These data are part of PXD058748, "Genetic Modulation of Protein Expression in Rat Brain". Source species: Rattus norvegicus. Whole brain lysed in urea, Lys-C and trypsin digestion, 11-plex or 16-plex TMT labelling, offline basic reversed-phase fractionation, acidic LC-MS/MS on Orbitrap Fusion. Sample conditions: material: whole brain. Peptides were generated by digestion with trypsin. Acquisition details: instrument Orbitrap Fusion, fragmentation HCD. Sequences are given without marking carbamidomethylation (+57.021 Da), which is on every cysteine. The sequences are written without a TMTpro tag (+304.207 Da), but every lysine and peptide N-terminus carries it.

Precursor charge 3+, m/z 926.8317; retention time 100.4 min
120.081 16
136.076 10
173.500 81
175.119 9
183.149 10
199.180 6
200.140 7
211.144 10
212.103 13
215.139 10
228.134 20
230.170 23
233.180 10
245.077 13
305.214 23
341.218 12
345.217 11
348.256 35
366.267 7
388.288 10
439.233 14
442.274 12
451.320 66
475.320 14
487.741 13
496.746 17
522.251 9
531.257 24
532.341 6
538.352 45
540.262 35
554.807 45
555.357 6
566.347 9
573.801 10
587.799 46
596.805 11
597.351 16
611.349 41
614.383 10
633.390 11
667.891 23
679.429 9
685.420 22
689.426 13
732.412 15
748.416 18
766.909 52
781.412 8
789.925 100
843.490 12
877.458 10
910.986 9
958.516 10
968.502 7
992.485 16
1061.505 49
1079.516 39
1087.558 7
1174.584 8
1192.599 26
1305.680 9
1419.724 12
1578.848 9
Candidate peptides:
#1 RLDFTGNLIEDIEDGTFSK 99%
PTMs: only the fixed ones
Calculated monoisotopic mass: 2777.4733 Da
Intensity explained: 39%
Bond coverage: 12 of 18
Source protein: Mimecan (Ogn, A0ABK0M5J2)
Protein positions: 253-271
Organism: Rattus norvegicus
Measured neutral mass: 2777.473 Da
Order not shown by the fragments: R1-D3, F4-N7, G15-T16
Fragment matches: y1 451.320 | y2 538.352 | y3 685.420 | y5 843.490 | y6 958.516 | y7 1087.558 | b3 689.426 | b3++ 345.217 | b7++ 554.807 | b8++ 611.349 | b9++ 667.891 | b10++ 732.412 | b11 1578.848 | b11++ 789.925 | b13++ 910.986 | b14++ 968.502 | b11-NH3++ 781.412 | internal NLI 341.218 | imm. F 120.081 | whole tag 305.214